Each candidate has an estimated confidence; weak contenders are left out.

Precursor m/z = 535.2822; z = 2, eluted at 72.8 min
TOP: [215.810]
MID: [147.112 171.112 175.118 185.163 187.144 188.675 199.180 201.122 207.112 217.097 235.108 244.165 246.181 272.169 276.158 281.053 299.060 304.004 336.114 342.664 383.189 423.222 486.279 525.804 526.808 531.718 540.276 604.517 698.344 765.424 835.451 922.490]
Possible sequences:
* FSAEVIFEK, very strong, 99%
Modifications: none
Formula: C51H76N10O15
Theoretical neutral mass: 1068.5492 Da
Error: +0.6 ppm
Explained intensity: 23%
Bond coverage: 5 of 8
Protein match: Exopolyphosphatase PRUNE1 (PRUNE1, Q5E9Y6)
Organism: Bos taurus
Neutral mass: 1068.550 Da
Ions assigned: y1+ (147.112) | a2+ (207.112) | b2-H2O+ (217.097) | b2+ (235.108) | y2+ (276.158) | y3+ (423.222) | y7+ (835.451) | y8+ (922.490)

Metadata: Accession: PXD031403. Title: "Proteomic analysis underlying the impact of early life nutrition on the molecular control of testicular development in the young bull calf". The sample derives from Bos taurus. Sample conditions: material: testes parenchyma. For digestion, trypsin was used. Tandem mass spectra were obtained on Q Exactive by means of HCD fragmentation.